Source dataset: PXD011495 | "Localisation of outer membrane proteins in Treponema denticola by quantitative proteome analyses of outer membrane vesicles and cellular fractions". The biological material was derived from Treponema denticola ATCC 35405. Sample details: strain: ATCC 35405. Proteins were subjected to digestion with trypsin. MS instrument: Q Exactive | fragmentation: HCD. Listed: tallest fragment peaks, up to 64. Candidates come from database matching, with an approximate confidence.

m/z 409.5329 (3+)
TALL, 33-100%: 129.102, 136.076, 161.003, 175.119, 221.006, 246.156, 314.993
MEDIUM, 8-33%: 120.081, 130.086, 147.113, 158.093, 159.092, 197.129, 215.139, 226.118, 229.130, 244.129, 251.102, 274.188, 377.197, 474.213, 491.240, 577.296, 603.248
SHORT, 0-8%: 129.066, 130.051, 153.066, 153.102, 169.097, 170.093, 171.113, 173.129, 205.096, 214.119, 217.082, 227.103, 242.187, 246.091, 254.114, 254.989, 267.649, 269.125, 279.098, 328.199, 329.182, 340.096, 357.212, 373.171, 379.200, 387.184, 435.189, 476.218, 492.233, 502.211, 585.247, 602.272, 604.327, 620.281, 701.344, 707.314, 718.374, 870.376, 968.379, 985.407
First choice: IKDYSENMAR (99%)
Modifications: none
Formula: C51H83N15O18S
Error: +0.6 ppm
Explained intensity: 30%
Backbone bonds with an ion: 8 of 9
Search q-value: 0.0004
From protein: Protein translocase subunit SecD (secD, Q73PW4)
Location: 46-55
Observed mass: 1225.577 Da
Marked peaks:
- y1 +R, 175.119
- y2 +A, 246.156
- y3 +M, 377.197
- y4 +N, 491.240
- y5 +E, 620.281
- y6 +S, 707.314
- y7 +Y, 870.376
- y8 +D, 985.407
- b2 +IK, 242.187
- b3 +D, 357.212
- y1-NH3, 158.093
- y2-NH3, 229.130
- y4-NH3, 474.213
- y5-H2O, 602.272
- y8-NH3, 968.379
- imm. Y, 136.076